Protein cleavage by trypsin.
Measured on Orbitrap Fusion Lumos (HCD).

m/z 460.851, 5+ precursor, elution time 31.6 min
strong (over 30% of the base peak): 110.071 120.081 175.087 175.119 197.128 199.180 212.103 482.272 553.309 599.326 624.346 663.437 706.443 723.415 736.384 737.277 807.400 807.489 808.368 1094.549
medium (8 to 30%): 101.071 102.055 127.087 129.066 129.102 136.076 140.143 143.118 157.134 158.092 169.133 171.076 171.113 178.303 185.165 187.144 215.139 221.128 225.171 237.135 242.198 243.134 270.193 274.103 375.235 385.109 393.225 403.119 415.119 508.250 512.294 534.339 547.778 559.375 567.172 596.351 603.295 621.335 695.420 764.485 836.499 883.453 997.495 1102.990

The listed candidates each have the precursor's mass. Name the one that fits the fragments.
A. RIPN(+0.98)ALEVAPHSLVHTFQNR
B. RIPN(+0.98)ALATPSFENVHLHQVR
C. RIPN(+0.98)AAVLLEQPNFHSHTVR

C, that is, RIPN(+0.98)AAVLLEQPNFHSHTVR. Count the b and y ions that match: 4 for A, 4 for B and 15 for C.

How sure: 98%
Peaks accounted for: 175.119 = y1; 375.235 = y3; 512.294 = y4; 599.326 = y5; 736.384 = y6; 883.453 = y7; 997.495 = y8; 1094.549 = y9; 547.778 = y9^2; 270.193 = b2; 482.272 = b4; 553.309 = b5; 624.346 = b6; 723.415 = b7; 836.499 = b8; 158.092 = y1-NH3; 603.295 = y10-NH3^2; 127.087 = b2-NH3^2; 242.198 = a2; 596.351 = a6; 695.420 = a7; 143.118 = int(AV-CO); 171.113 = int(AV); 212.103 = int(PN); 215.139 = int(LE-CO); 243.134 = int(LE); 101.071 = imm Q; 102.055 = imm E; 110.071 = imm H; 120.081 = imm F